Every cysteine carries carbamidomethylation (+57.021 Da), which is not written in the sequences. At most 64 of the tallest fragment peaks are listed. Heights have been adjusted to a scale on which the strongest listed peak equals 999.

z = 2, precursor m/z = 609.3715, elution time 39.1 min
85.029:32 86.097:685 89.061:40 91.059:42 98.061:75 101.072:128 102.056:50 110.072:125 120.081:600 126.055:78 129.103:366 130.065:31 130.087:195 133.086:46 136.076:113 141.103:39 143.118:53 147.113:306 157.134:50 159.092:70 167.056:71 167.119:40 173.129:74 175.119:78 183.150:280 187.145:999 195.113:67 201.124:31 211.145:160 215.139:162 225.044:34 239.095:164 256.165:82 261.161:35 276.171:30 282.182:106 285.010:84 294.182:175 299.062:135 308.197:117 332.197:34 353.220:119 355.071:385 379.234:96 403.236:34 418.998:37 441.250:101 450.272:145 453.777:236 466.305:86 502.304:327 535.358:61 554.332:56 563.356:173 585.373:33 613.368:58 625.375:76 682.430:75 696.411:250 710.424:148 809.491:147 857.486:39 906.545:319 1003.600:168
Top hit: TLPPLAALFFK 99%
Modified residues: none
Molecular formula: C62H96N12O13
Matched intensity: 74%
Bond coverage: 9 of 10
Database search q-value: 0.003
Source protein: 1,4-alpha-glucan branching enzyme GlgB (glgB, A0A0K2GH17)
Neutral mass: 1216.728 Da
Peptide ends: one end was not made by the enzyme
Fragment ions: 86.097 -> immonium L/I; 120.081 -> immonium F; 129.103 -> y1-H2O; 130.087 -> y1-NH3; 147.113 -> y1; 167.119 -> internal PP-CO; 183.150 -> internal LP-CO; 187.145 -> a2; 195.113 -> internal PP; 211.145 -> internal LP; 215.139 -> b2; 256.165 -> internal LAA; 261.161 -> internal LF; 276.171 -> y2-H2O; 282.182 -> internal PLA; 294.182 -> y2; 308.197 -> internal LPP; 332.197 -> internal ALF; 353.220 -> internal PLAA; 379.234 -> internal PPLA; 403.236 -> internal AALF; 441.250 -> y3; 450.272 -> internal PPLAA; 453.777 -> y8++; 466.305 -> internal PLAAL; 502.304 -> y9++; 554.332 -> y4; 563.356 -> internal PPLAAL; 613.368 -> internal PLAALF; 625.375 -> y5; 696.411 -> y6; 809.491 -> y7; 906.545 -> y8; 1003.600 -> y9

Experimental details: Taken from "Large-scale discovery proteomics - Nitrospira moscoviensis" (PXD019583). Sample from Nitrospira moscoviensis. The sample: strain: M-1; genome: NZ_CP011801.1; material: cells; medium: NOB mineral salts medium with nitrite; setting: membrane bioreactor, steady state; extract: membrane protein fraction (DDM solubilised). Digestion was done with trypsin. Analysis was carried out on Q Exactive.